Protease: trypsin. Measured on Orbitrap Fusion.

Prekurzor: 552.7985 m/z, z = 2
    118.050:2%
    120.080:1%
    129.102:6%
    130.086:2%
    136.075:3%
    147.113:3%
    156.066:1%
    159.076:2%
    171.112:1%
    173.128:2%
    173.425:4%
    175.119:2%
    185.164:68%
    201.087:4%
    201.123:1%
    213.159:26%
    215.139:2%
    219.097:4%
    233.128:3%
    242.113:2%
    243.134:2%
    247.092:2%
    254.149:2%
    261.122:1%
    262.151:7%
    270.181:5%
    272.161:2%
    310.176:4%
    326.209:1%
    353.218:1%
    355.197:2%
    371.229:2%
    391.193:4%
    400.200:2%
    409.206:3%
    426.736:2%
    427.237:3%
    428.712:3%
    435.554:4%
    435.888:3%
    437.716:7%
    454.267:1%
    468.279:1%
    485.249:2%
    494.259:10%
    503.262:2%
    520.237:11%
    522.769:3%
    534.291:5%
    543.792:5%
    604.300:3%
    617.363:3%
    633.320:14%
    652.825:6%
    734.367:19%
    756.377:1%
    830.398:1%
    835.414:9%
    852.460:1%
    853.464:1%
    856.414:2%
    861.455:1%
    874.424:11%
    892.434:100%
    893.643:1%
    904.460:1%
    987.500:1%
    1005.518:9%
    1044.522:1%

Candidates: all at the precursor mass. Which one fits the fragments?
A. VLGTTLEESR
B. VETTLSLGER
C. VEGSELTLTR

A, which is VLGTTLEESR. Matched b and y ions by option: 13 for A, 3 for B and 3 for C.

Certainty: almost certain
Ion assignments:
- 159.08: int(GT)
- 171.11: int(LG)
- 175.12: y1
- 185.16: a2
- 213.16: b2
- 215.14: int(TL)
- 243.13: int(LE)
- 254.15: int(LGT-H2O)
- 262.15: y2
- 270.18: b3
- 272.16: int(LGT)
- 353.22: b4-H2O
- 371.23: b4
- 391.19: y3
- 409.21: y7-H2O++
- 437.72: y8-H2O++
- 454.27: b5-H2O
- 494.26: y9-H2O++
- 503.26: y9++
- 520.24: y4
- 543.79: prec-H2O++
- 633.32: y5
- 734.37: y6
- 835.41: y7
- 874.42: y8-H2O
- 892.43: y8
- 1005.52: y9